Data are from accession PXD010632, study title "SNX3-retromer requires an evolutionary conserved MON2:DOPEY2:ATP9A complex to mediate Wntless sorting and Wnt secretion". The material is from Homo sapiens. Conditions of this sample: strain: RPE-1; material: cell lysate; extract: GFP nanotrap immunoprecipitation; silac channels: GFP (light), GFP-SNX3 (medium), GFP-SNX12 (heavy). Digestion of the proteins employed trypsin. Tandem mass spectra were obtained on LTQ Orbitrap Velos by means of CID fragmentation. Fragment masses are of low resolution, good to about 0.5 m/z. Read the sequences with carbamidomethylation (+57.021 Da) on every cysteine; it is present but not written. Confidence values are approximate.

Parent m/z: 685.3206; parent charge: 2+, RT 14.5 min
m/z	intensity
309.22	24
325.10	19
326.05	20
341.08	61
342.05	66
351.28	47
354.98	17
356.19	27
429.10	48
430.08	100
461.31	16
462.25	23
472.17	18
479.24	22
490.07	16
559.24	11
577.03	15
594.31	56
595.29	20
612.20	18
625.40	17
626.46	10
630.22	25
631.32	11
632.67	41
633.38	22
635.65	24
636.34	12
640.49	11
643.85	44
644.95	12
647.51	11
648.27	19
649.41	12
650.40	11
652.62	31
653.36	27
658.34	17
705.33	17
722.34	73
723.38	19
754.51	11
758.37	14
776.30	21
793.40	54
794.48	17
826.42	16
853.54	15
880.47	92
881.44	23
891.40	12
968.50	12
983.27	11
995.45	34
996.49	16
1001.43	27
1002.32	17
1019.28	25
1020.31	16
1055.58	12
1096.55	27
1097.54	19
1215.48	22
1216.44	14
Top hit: GSETDSAQDQPVK(+8.01) [very strong, 99%]
Modifications: a heavy SILAC label on K13; Molecular formula: C48[13C]6H88N14[15N]2O25; Precursor error: +1.3 ppm; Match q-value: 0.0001; Species: Homo sapiens; Order not fixed by the main ion series: G1-E3, P11-V12
Annotated peaks: 880.47 (y(8)) | 722.34 (y(6)) | 594.31 (y(5)) | 793.40 (y(7)) | 351.28 (y(3)) | 995.45 (y(9)) | 1001.43 (b(10)-H2O) | 1096.55 (y(10)) | 630.22 (b(7)-H2O) | 1019.28 (b(10)) | 462.25 (y(4)-NH3 or a(5)) | 881.44 (y(8) 13C) | 479.24 (y(4)) | 1215.48 (b(12)) | 776.30 (b(8)) | 595.29 (y(5) 13C) | 723.38 (y(6) 13C) | 648.27 (b(7)) | 1097.54 (y(10) 13C) | 472.17 (b(5)-H2O) | 705.33 (y(6)-NH3) | 794.48 (y(7) 13C) | 996.49 (y(9) 13C) | 490.07 (b(5)) | 1020.31 (b(10) 13C) | 461.31 (y(4)-H2O) | 1216.44 (b(12) 13C) | 758.37 (b(8)-H2O) | 891.40 (b(9)) | 559.24 (b(6)-H2O) | 631.32 (b(7)-H2O 13C)